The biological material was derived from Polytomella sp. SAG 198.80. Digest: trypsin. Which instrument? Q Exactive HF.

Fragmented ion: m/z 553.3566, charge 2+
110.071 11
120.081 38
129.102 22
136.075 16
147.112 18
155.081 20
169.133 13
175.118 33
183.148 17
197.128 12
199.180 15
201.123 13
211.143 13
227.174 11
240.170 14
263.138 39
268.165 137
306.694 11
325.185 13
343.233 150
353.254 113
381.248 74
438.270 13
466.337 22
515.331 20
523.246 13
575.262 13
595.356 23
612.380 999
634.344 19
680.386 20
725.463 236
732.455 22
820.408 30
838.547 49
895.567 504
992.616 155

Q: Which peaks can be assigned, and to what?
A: y1 +R (175.118); y5 (515.331); y6 +P (612.380); y6^2+ (306.694); y7 +I (725.463); y8 +L (838.547); y9 +G (895.567); y10 +P (992.616); b2 +LP (211.143); b3 +G (268.165); b4 +L (381.248); y6-17 (595.356); a2 (183.148); a3 (240.170); a4 (353.254); internal PG (155.081); internal LI-28 (199.180); internal LI (227.174); internal PAGV (325.185); internal PAGVL (438.270)

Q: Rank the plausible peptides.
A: LPGLIPAGVLR, very high, 99%

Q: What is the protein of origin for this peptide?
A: Guanine nucleotide-binding protein subunit beta-like protein (PPAR00522_LOCUS10094, A0A7S0YD85, Polytomella parva), residues 428 to 438.

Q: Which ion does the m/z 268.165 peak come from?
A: Assignment for m/z 268.165: b3, i.e. the first 3 residues (LPG), charge 1+.

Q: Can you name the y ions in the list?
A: y1, y5, y6, y7, y8, y9 and y10.

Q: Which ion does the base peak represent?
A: It is y6 at m/z 612.380: the last 6 residues (PAGVLR), charge 1+.